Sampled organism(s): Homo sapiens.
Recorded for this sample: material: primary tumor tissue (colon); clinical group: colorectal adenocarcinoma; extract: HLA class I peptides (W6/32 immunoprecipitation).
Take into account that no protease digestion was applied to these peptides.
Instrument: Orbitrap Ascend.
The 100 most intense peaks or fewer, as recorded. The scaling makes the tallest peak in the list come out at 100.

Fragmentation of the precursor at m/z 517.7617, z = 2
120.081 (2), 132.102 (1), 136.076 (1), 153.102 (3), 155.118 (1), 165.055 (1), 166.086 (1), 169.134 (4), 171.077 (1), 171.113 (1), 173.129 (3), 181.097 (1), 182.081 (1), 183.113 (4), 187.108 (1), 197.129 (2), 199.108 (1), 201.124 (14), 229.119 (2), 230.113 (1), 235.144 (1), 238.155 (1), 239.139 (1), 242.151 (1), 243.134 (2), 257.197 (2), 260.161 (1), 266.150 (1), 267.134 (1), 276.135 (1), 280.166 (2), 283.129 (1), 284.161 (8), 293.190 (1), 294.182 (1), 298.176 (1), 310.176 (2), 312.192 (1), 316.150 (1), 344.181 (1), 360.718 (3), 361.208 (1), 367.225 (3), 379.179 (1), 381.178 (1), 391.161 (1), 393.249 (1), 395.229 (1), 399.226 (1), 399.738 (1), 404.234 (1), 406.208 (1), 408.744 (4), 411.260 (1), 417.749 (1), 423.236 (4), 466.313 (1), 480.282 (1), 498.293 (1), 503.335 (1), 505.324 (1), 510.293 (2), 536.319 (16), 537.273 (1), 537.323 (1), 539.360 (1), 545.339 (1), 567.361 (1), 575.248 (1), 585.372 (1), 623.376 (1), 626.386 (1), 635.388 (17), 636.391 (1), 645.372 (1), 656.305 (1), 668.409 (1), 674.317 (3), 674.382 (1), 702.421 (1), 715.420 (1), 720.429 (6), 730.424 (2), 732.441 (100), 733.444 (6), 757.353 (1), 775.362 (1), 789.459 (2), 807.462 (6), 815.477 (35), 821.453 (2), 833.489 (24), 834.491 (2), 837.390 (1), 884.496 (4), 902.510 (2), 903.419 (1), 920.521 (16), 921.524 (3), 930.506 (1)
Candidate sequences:
- FQDPSVTQL	probable, 90%
Modifications: none
Monoisotopic mass: 1033.5080 Da
Precursor error: +0.8 ppm
Cleavages seen: 6 of 8
Protein: Secretory carrier-associated membrane protein 2 (SCAMP2, O15127)
Protein's organism: Homo sapiens
Stretches of unproven order: F1-Q2, P4-S5
Peak assignments:
132.102 y1 +L
260.161 y2 +Q
361.208 y3 +T
276.135 b2 +FQ
391.161 b3 +D
575.248 b5 +PS
674.317 b6 +V
775.362 b7 +T
903.419 b8 +Q
242.151 y2-H2O
243.134 y2-NH3
344.181 y3-NH3
656.305 b6-H2O
757.353 b7-H2O
120.081 imm F
Probable second peptide in the scan: ISTPVIRTF (2+), giving y1 166.086, b2 201.124, y2 267.134, b4 399.226, y3 423.236, b5 498.293, y4 536.319, y5 635.388, y6 732.441, y7 833.489, y8 920.521